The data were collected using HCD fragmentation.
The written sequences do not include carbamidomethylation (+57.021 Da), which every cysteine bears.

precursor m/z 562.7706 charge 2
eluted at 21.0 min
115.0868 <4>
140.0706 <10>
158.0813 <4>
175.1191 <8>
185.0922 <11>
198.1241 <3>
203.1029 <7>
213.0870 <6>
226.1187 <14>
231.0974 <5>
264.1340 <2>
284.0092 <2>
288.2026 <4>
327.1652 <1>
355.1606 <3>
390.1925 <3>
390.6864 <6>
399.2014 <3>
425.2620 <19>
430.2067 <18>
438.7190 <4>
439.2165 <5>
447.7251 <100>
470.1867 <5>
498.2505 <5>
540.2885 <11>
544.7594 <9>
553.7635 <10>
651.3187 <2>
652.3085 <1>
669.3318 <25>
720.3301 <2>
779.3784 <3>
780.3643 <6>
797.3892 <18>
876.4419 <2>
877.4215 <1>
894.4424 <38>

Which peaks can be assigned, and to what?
[(175.1191, "y(1)"), (288.2026, "y(2)"), (425.2620, "y(3)"), (540.2885, "y(4)"), (669.3318, "y(5)"), (797.3892, "y(6)"), (399.2014, "y(6)²⁺"), (894.4424, "y(7)"), (447.7251, "y(7)²⁺"), (498.2505, "y(8)²⁺"), (231.0974, "b(2)"), (651.3187, "y(5)-H2O"), (652.3085, "y(5)-NH3"), (779.3784, "y(6)-H2O"), (780.3643, "y(6)-NH3"), (390.1925, "y(6)-H2O²⁺"), (390.6864, "y(6)-NH3²⁺"), (877.4215, "y(7)-NH3"), (438.7190, "y(7)-H2O²⁺"), (439.2165, "y(7)-NH3²⁺"), (213.0870, "b(2)-H2O"), (203.1029, "a(2)"), (553.7635, "parent-H2O²⁺"), (198.1241, "PQ-CO internal"), (226.1187, "PQ internal"), (327.1652, "TPQ internal"), (355.1606, "PQE internal"), (470.1867, "PQED internal"), (720.3301, "PQEDHL internal")]

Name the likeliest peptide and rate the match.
{"ETPQEDHLR": "99%"}

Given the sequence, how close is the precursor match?
Taking 562.7702 as the calculated m/z, the error equals +0.8 ppm.